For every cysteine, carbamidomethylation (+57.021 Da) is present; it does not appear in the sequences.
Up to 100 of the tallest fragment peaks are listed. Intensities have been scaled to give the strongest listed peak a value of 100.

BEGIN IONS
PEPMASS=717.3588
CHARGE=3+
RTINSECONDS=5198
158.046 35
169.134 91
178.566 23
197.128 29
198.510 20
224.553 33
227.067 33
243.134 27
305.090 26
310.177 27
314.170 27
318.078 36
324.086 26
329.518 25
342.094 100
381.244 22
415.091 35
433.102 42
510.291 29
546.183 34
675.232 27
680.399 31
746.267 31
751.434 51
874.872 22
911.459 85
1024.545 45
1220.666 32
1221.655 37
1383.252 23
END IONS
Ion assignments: y2 (310.177), y4 (510.291), y6 (680.399), y7 (751.434), y8 (911.459), y9 (1024.545), y11 (1220.666), b1 (158.046), b2 (318.078), b3 (433.102), b4 (546.183), b5 (675.232), b6 (746.267), b3-H2O (415.091), PV-CO internal (169.134), PV internal (197.128), LE internal (243.134), LEA internal (314.170)
ID: [Formyl]-ECDLEAIAPVLCAGITVYK [probable, 90%]
Modified residues: formylation on the N-terminus
Molecular formula: C94H152N22O31S2
Theoretical neutral mass: 2149.0435 Da
Precursor error: +5.1 ppm
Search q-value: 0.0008
Source protein: alcohol dehydrogenase (SMACR_02442, A0A8S8ZTK0)
Position in protein: 146-164
Protein's organism: Sordaria macrospora
Observed mass: 2149.055 Da

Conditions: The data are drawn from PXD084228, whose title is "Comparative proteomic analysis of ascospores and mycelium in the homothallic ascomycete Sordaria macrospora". The sample was obtained from Sordaria macrospora. The sample: genotype: wild type; medium: SWG medium. The protease here was trypsin. Fragmentation was carried out by HCD, with Q Exactive HF as the instrument.